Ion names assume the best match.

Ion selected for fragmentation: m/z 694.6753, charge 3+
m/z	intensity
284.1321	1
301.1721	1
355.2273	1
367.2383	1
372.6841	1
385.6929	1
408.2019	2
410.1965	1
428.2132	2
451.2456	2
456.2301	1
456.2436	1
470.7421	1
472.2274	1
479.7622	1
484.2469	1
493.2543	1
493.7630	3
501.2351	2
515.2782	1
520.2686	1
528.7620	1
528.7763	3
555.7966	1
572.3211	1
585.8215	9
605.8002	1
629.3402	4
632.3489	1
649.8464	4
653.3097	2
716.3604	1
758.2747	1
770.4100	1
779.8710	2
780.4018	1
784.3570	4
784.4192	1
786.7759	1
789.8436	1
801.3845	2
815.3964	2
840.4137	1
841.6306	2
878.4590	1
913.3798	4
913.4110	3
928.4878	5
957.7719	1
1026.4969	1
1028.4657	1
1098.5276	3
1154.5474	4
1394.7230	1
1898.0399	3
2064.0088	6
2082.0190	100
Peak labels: 653.3097 y5 | 784.3570 y6 +M | 913.4110 y7 +E | 1026.4969 y8 +L | 1154.5474 y10 +GA | 501.2351 b4 | 629.3402 b5 +K | 372.6841 b6++ +D | 815.3964 b7 +A | 408.2019 b7++ | 928.4878 b8 +L | 493.2543 b9++ +G | 528.7763 b10++ +A | 649.8464 b12++ +LE | 779.8710 b14++ +ME | 456.2301 b8-NH3++ | 484.2469 b9-H2O++ | 520.2686 b10-NH3++ | 2082.0190 prec
Best hit: RTQDKDALGALEMEFETK
How sure: firm, 99%
Close rivals: -
Calculated mass: 2081.0099 Da
Precursor error: -2.8 ppm
Intensity explained: 68%
Bonds covered: 11 of 17
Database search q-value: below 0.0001
Neutral mass: 2081.004 Da

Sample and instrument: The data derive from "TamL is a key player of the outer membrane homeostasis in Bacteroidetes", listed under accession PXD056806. Source organism: Flavobacterium johnsoniae. Conditions of this sample: medium: CYE medium. The peptides come from proteins digested with trypsin. Instrument = timsTOF Pro.